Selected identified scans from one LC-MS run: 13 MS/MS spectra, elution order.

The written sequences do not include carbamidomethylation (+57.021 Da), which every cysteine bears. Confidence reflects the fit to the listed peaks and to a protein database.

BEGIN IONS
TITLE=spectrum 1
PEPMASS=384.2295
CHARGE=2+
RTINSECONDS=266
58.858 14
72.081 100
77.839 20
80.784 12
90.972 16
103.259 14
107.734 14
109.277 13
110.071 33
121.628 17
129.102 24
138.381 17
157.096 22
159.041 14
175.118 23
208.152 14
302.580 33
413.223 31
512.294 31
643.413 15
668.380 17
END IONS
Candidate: VGVVTHR (99%)
PTMs: none
Monoisotopic mass: 766.4450 Da
Mass error: -0.7 ppm
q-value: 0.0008
Measured neutral mass: 766.444 Da
Marked peaks: 72.081 imm. V, 110.071 imm. H, 129.102 a2, 157.096 b2, 175.118 y1, 413.223 y3, 512.294 y4, 668.380 y6

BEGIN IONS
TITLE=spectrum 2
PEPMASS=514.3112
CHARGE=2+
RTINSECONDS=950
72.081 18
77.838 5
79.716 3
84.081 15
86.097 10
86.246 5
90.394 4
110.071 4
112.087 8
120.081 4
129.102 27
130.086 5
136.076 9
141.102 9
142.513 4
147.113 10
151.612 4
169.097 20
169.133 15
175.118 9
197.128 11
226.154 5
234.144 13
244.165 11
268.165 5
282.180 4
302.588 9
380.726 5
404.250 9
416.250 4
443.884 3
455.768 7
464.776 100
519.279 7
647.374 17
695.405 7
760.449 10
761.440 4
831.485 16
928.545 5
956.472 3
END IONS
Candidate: VPAIKDAVSK (99%)
PTMs: none
Monoisotopic mass: 1026.6073 Da
Mass error: +0.5 ppm
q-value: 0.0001
Measured neutral mass: 1026.608 Da
Marked peaks: 72.081 imm. V, 84.081 imm. K-NH3, 86.097 imm. L/I, 129.102 y1-H2O, 130.086 y1-NH3, 141.102 internal PA-CO, 147.113 y1, 169.097 internal PA, 169.133 a2, 197.128 b2, 234.144 y2, 268.165 b3, 282.180 internal PAI, 404.250 y4, 416.250 y8(2+), 455.768 y9-H2O(2+), 464.776 y9(2+), 519.279 y5, 647.374 y6, 695.405 b7, 760.449 y7, 831.485 y8, 928.545 y9

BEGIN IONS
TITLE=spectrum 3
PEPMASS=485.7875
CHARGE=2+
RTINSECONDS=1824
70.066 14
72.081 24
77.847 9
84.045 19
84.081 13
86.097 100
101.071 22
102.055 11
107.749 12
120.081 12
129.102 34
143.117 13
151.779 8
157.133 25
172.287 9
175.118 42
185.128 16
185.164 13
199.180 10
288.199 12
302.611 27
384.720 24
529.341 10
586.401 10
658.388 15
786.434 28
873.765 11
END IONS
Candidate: LAQEQLLR (99%)
PTMs: none
Monoisotopic mass: 969.5607 Da
Mass error: -0.3 ppm
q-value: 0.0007
Measured neutral mass: 969.560 Da
Marked peaks: 84.045 imm. E-H2O, 86.097 imm. L/I, 101.071 imm. Q, 102.055 imm. E, 157.133 a2, 175.118 y1, 185.128 b2, 288.199 y2, 384.720 y6-H2O(2+), 529.341 y4, 658.388 y5, 786.434 y6

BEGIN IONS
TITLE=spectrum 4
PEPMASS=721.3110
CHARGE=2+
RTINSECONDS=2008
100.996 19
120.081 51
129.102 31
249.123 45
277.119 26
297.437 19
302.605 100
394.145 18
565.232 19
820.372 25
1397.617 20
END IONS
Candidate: FESEEAALEECK (90%)
PTMs: only the fixed ones
Monoisotopic mass: 1440.6079 Da
Mass error: -0.3 ppm
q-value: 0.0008
Measured neutral mass: 1440.607 Da
Marked peaks: 120.081 imm. F, 129.102 y1-H2O, 249.123 a2, 277.119 b2, 565.232 y4, 820.372 y7

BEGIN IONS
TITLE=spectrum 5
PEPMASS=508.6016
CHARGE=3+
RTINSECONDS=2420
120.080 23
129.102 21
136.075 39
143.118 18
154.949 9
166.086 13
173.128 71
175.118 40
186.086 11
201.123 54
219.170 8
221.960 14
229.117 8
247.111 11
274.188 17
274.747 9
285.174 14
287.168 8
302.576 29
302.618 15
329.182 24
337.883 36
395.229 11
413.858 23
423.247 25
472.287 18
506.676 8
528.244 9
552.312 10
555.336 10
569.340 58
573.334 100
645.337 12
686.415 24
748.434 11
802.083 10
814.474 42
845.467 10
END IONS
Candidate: VM[Oxidation]PSPIEGQPPSLR (90%)
PTMs: oxidation on M2
Monoisotopic mass: 1522.7814 Da
Mass error: +1.1 ppm
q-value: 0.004
Measured neutral mass: 1522.783 Da
Marked peaks: 175.118 y1, 247.111 b2, 285.174 y5(2+), 472.287 y4, 528.244 b5, 552.312 y5-NH3, 569.340 y5

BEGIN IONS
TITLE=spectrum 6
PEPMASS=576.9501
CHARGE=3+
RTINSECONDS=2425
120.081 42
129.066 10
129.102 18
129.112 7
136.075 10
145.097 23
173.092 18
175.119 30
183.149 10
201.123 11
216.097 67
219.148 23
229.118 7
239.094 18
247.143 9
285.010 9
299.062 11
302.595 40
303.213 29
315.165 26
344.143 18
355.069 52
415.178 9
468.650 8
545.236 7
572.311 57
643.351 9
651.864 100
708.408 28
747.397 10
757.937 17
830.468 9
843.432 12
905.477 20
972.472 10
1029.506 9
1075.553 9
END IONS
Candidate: TAIDDLAGEGVDPGDKR (90%)
PTMs: none
Monoisotopic mass: 1727.8326 Da
Mass error: -2.4 ppm
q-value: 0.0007
Measured neutral mass: 1727.828 Da
Marked peaks: 129.112 imm. R, 145.097 a2, 173.092 b2, 175.119 y1, 303.213 y2, 344.143 internal IDD, 415.178 internal AIDD, 572.311 y5, 843.432 y8, 972.472 y9

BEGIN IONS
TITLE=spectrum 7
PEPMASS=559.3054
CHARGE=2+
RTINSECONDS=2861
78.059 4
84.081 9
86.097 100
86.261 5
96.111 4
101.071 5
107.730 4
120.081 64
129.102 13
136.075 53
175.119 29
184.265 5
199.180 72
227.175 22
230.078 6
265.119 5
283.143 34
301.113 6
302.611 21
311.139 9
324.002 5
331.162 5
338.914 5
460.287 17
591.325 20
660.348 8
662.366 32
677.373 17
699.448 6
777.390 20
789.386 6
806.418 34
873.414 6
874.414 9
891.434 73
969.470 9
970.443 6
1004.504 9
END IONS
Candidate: LLNDAMTLAR (99%)
PTMs: none
Monoisotopic mass: 1116.5961 Da
Mass error: +0.1 ppm
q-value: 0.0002
Measured neutral mass: 1116.596 Da
Marked peaks: 86.097 imm. L/I, 175.119 y1, 199.180 a2, 227.175 b2, 230.078 internal ND, 301.113 internal NDA, 460.287 y4, 591.325 y5, 662.366 y6, 777.390 y7, 873.414 y8-H2O, 874.414 y8-NH3, 891.434 y8, 1004.504 y9

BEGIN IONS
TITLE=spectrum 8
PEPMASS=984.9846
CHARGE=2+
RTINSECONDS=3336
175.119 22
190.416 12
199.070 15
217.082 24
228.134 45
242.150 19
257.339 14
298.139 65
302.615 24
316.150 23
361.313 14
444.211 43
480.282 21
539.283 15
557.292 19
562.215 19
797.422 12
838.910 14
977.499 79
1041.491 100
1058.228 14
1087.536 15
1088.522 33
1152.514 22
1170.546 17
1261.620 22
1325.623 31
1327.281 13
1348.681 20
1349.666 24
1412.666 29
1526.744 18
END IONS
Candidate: DTVQLSGVQPM[Oxidation]TTDYGIK (90%)
PTMs: oxidation on M11
Monoisotopic mass: 1967.9510 Da
Mass error: +1.8 ppm
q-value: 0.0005
Measured neutral mass: 1967.955 Da
Marked peaks: 199.070 b2-H2O, 217.082 b2, 228.134 internal VQ, 242.150 internal QL, 298.139 b3-H2O, 316.150 b3, 444.211 b4, 480.282 y4, 539.283 b5-H2O, 557.292 b5, 562.215 internal PM[Oxidation]TTD, 977.499 y9-CH4SO, 1041.491 y9, 1152.514 y10-NH3, 1348.681 y13-CH4SO, 1412.666 y13

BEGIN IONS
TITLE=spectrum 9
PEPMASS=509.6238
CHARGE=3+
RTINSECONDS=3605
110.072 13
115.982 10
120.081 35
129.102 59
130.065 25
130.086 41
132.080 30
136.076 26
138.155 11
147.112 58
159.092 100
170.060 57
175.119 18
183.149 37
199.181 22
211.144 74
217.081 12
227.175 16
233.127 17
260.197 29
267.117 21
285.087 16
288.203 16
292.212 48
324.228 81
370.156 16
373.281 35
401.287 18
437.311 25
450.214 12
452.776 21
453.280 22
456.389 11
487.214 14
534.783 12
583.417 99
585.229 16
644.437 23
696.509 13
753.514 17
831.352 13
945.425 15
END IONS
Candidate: WDGKDATGIPILIK (90%)
PTMs: none
Monoisotopic mass: 1525.8504 Da
Mass error: -0.6 ppm
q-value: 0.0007
Measured neutral mass: 1525.850 Da
Marked peaks: 129.102 y1-H2O, 130.086 y1-NH3, 147.112 y1, 159.092 imm. W, 260.197 y2, 292.212 y5(2+), 324.228 internal IPI, 373.281 y3, 437.311 internal IPIL, 583.417 y5, 585.229 b5-NH3, 696.509 y6, 753.514 y7, 831.352 b8

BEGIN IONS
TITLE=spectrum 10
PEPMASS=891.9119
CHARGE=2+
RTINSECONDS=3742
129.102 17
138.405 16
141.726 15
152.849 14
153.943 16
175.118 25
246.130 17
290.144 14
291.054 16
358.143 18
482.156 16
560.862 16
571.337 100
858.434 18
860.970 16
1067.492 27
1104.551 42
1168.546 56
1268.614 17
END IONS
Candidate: ASNQDVTSFM[Oxidation]DPWIR (90%)
PTMs: oxidation on M10
Monoisotopic mass: 1781.8043 Da
Mass error: +2.8 ppm
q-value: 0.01
Measured neutral mass: 1781.809 Da
Marked peaks: 175.118 y1, 571.337 y4, 1067.492 y8, 1104.551 y9-CH4SO, 1168.546 y9

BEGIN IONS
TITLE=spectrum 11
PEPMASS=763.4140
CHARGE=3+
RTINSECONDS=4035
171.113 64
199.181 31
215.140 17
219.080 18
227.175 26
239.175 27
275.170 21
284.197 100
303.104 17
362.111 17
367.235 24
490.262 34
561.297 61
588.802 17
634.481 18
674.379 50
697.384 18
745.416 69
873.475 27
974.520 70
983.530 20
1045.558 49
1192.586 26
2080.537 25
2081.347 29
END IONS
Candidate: VALITGGGSGIGLM[Oxidation]ATQALATNGAK (90%)
PTMs: oxidation on M14
Monoisotopic mass: 2287.2206 Da
Mass error: -0.2 ppm
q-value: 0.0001
Measured neutral mass: 2287.220 Da
Marked peaks: 171.113 b2, 199.181 internal LI-CO, 215.140 internal IT, 219.080 internal M[Oxidation]A, 227.175 internal LI, 275.170 y3, 284.197 b3, 490.262 y5, 561.297 y6, 674.379 y7, 745.416 y8, 873.475 y9, 974.520 y10, 1045.558 y11, 1192.586 y12

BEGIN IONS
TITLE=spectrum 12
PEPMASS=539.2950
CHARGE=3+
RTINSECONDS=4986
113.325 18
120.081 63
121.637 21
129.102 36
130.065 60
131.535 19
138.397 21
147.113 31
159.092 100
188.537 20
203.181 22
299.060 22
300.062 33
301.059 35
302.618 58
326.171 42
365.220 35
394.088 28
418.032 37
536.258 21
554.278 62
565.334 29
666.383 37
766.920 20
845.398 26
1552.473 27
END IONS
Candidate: VPEVEPIWTSIFAK (90%)
PTMs: none
Monoisotopic mass: 1614.8657 Da
Mass error: -1.6 ppm
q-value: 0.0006
Measured neutral mass: 1614.863 Da
Marked peaks: 120.081 imm. F, 129.102 y1-H2O, 147.113 y1, 159.092 imm. W, 326.171 b3, 365.220 y3, 554.278 b5, 565.334 y5, 666.383 y6

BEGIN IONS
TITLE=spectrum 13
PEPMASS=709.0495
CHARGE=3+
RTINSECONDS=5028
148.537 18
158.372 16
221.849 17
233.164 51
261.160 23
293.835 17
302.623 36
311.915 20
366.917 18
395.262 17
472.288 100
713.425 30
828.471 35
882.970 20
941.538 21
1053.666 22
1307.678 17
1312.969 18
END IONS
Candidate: LFESDKVFAFLDIQPLSR (90%)
PTMs: none
Monoisotopic mass: 2124.1255 Da
Mass error: +0.5 ppm
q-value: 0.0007
Measured neutral mass: 2124.127 Da
Marked peaks: 233.164 a2, 261.160 b2, 472.288 y4, 713.425 y6, 828.471 y7, 941.538 y8

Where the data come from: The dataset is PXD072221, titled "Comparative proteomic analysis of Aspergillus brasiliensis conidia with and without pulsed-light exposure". The sample was prepared from Aspergillus brasiliensis CBS 101740. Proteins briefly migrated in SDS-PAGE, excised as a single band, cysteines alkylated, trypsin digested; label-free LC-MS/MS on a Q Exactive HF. Sample conditions: strain: CBS 101740; material: conidia; treatment: untreated control; dose: 0 J/cm2. For digestion, trypsin was used. Measured on Q Exactive HF.